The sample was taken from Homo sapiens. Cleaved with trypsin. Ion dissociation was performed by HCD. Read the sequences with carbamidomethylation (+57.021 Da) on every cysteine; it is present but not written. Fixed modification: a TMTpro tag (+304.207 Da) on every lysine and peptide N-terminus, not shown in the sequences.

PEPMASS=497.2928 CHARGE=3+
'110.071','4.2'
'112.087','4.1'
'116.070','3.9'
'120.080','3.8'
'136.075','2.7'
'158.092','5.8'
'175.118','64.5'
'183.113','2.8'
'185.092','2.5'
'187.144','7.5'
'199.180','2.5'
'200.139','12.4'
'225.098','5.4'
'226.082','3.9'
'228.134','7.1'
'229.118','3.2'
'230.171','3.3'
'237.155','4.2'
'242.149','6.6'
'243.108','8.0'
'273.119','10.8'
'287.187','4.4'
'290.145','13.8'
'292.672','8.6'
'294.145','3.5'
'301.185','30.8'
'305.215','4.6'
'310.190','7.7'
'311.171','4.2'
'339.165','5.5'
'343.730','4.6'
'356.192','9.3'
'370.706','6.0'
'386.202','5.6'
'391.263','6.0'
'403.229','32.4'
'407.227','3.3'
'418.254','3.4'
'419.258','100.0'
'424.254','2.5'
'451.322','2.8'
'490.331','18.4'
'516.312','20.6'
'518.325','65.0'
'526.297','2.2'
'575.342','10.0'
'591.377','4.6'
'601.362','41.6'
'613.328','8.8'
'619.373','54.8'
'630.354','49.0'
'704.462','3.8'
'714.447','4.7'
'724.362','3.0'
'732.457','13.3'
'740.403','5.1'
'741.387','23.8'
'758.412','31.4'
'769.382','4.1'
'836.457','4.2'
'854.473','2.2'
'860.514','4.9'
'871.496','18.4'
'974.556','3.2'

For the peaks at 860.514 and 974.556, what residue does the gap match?
For a gap of 114.042, the match is asparagine (N), with residue mass 114.043.

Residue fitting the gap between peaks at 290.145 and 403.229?
For a gap of 113.084, the match is leucine or isoleucine (L/I), with residue mass 113.084.

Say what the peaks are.
175.118 → y1 +R
290.145 → y2 +D
403.229 → y3 +I
516.312 → y4 +I
630.354 → y5 +N
758.412 → y6 +Q
871.496 → y7 +L
419.258 → b1 +N
518.325 → b2 +V
619.373 → b3 +T
732.457 → b4 +L
860.514 → b5 +Q
974.556 → b6 +N
158.092 → y1-17
273.119 → y2-17
386.202 → y3-17
613.328 → y5-17
740.403 → y6-18
741.387 → y6-17
370.706 → y6-18^2+
854.473 → y7-17
601.362 → b3-18
714.447 → b4-18
391.263 → a1
490.331 → a2
591.377 → a3
704.462 → a4
200.139 → internal-NI-28
228.134 → internal-NI
229.118 → internal-ID
242.149 → internal-LQ
243.108 → internal-QN
356.192 → internal-LQN
112.087 → R-17 immonium
305.215 → tag ion

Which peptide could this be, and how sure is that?
* NVTLQNIIDR	99%

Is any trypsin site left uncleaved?
The peptide contains none.

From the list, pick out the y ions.
y1, y2, y3, y4, y5, y6 and y7.

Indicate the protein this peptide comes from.
E3 ubiquitin-protein ligase Midline-1 (MID1, O15344), residues 76 to 85; it is shared, with other genes numbering 1.